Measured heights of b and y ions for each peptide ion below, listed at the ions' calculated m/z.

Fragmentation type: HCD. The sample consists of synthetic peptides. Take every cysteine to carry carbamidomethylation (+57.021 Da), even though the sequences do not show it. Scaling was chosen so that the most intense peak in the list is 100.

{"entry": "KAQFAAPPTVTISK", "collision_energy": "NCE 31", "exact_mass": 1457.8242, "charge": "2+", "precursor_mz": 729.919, "peaks": {"147.113": [10, "y1"],"200.139": [7, "b2"],"234.145": [37, "y2"],"328.198": [14, "b3"],"347.229": [11, "y3"],"357.700": [3, "b7^2+"],"373.226": [1, "y7^2+"],"406.227": [1, "b8^2+"],"421.753": [6, "y8^2+"],"448.277": [18, "y4"],"456.751": [3, "b9^2+"],"475.266": [11, "b4"],"492.790": [1, "y10^2+"],"506.285": [2, "b10^2+"],"546.303": [19, "b5"],"556.809": [10, "b11^2+"],"566.324": [1, "y11^2+"],"617.341": [50, "b6"],"630.353": [2, "y12^2+"],"648.393": [2, "y6"],"656.867": [1, "b13^2+"],"714.393": [8, "b7"],"745.445": [8, "y7"],"842.498": [100, "y8"],"912.494": [7, "b9"],"913.535": [30, "y9"],"984.572": [22, "y10"],"1011.562": [8, "b10"],"1112.610": [8, "b11"],"1131.641": [14, "y11"],"1225.694": [5, "b12"],"1259.699": [3, "y12"],"1312.726": [2, "b13"],"1330.737": [6, "y13"]}}

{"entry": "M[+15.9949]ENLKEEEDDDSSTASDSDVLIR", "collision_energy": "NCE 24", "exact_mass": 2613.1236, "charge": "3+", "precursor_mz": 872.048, "peaks": {"175.119": [13, "y1"],"277.085": [7, "b2"],"288.203": [8, "y2"],"391.128": [4, "b3"],"401.287": [12, "y3"],"452.740": [1, "y8^2+"],"488.259": [1, "y9^2+"],"500.355": [7, "y4"],"504.212": [8, "b4"],"510.221": [1, "b8^2+"],"538.783": [5, "y10^2+"],"567.735": [3, "b9^2+"],"582.299": [2, "y11^2+"],"615.382": [7, "y5"],"625.248": [9, "b10^2+"],"625.815": [1, "y12^2+"],"632.307": [2, "b5"],"682.762": [31, "b11^2+"],"702.414": [21, "y6"],"726.278": [32, "b12^2+"],"761.350": [3, "b6"],"769.794": [5, "b13^2+"],"817.441": [32, "y7"],"820.317": [4, "b14^2+"],"855.836": [4, "b15^2+"],"890.392": [5, "b7"],"899.352": [4, "b16^2+"],"904.473": [100, "y8"],"956.865": [2, "b17^2+"],"975.511": [56, "y9"],"1000.381": [1, "b18^2+"],"1019.435": [6, "b8"],"1055.967": [2, "y19^2+"],"1057.895": [3, "b19^2+"],"1076.558": [28, "y10"],"1107.429": [2, "b20^2+"],"1112.509": [1, "y20^2+"],"1134.462": [5, "b9"],"1163.590": [14, "y11"],"1163.971": [1, "b21^2+"],"1169.530": [1, "y21^2+"],"1220.513": [1, "b22^2+"],"1249.489": [4, "b10"],"1250.622": [4, "y12"],"1364.516": [7, "b11"],"1365.649": [1, "y13"],"1451.548": [6, "b12"],"1538.580": [3, "b13"],"1639.628": [1, "b14"]}}

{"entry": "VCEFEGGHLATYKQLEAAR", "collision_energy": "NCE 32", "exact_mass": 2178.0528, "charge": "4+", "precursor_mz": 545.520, "peaks": {"175.119": [33, "y1"],"260.106": [37, "b2"],"317.193": [22, "y3"],"446.236": [57, "y4"],"505.607": [19, "y14^3+"],"540.296": [25, "y9^2+"],"559.320": [94, "y5"],"575.814": [37, "y10^2+"],"597.644": [42, "y16^3+"],"632.356": [26, "y11^2+"],"640.659": [23, "y17^3+"],"687.378": [100, "y6"],"694.002": [44, "y18^3+"],"757.907": [61, "y14^2+"],"815.473": [28, "y7"],"822.429": [65, "y15^2+"],"895.963": [55, "y16^2+"]}}

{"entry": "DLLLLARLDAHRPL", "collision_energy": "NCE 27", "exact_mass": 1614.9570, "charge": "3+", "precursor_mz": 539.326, "peaks": {"132.102": [1, "y1"],"229.118": [47, "b2"],"261.661": [1, "y4^2+"],"297.180": [8, "y5^2+"],"342.202": [23, "b3"],"354.693": [1, "y6^2+"],"385.256": [1, "y3"],"398.258": [1, "b7^2+"],"411.235": [1, "y7^2+"],"455.286": [5, "b4"],"489.286": [3, "y8^2+"],"522.315": [1, "y4"],"524.804": [24, "y9^2+"],"568.370": [1, "b5"],"581.346": [67, "y10^2+"],"593.352": [4, "y5"],"616.362": [1, "b11^2+"],"637.888": [100, "y11^2+"],"639.408": [1, "b6"],"694.430": [83, "y12^2+"],"708.379": [1, "y6"],"750.972": [1, "y13^2+"],"795.509": [1, "b7"],"821.463": [1, "y7"],"1023.620": [1, "b9"],"1094.657": [1, "b10"]}}

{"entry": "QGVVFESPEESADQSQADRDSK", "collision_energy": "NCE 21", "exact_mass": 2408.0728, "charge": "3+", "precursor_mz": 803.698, "peaks": {"147.113": [2, "y1"],"186.087": [14, "b2"],"234.145": [11, "y2"],"285.156": [64, "b3"],"384.224": [24, "b4"],"410.201": [2, "y7^2+"],"517.747": [6, "y9^2+"],"531.293": [4, "b5"],"660.335": [6, "b6"],"718.816": [10, "y13^2+"],"747.367": [4, "b7"],"783.337": [3, "y14^2+"],"831.864": [44, "y15^2+"],"875.380": [68, "y16^2+"],"939.901": [64, "y17^2+"],"1013.435": [100, "y18^2+"],"1062.969": [70, "y19^2+"],"1088.475": [3, "b20^2+"],"1112.504": [8, "y20^2+"],"1141.014": [5, "y21^2+"]}}

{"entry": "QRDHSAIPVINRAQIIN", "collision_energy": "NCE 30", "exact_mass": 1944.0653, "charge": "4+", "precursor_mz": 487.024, "peaks": {"133.061": [100, "y1"],"246.145": [10, "y2"],"269.130": [3, "b4^2+"],"312.646": [15, "b5^2+"],"348.165": [73, "b6^2+"],"400.194": [2, "b3"],"404.707": [76, "b7^2+"],"453.233": [11, "b8^2+"],"486.936": [11, "b13^3+"],"502.767": [13, "b9^2+"],"529.622": [23, "b14^3+"],"537.253": [5, "b4"],"624.285": [2, "b5"],"694.381": [2, "b12^2+"],"695.322": [23, "b6"],"729.900": [5, "b13^2+"],"793.929": [66, "b14^2+"],"808.406": [53, "b7"],"828.469": [5, "y7"],"850.471": [36, "b15^2+"]}}

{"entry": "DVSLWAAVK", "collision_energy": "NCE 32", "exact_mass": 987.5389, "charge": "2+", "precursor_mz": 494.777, "peaks": {"147.113": [8, "y1"],"215.103": [36, "b2"],"246.181": [9, "y2"],"287.671": [1, "y5^2+"],"302.135": [9, "b3"],"317.218": [15, "y3"],"344.213": [1, "y6^2+"],"388.255": [17, "y4"],"415.219": [1, "b4"],"574.335": [39, "y5"],"672.335": [1, "b6"],"687.419": [14, "y6"],"743.372": [1, "b7"],"774.451": [100, "y7"]}}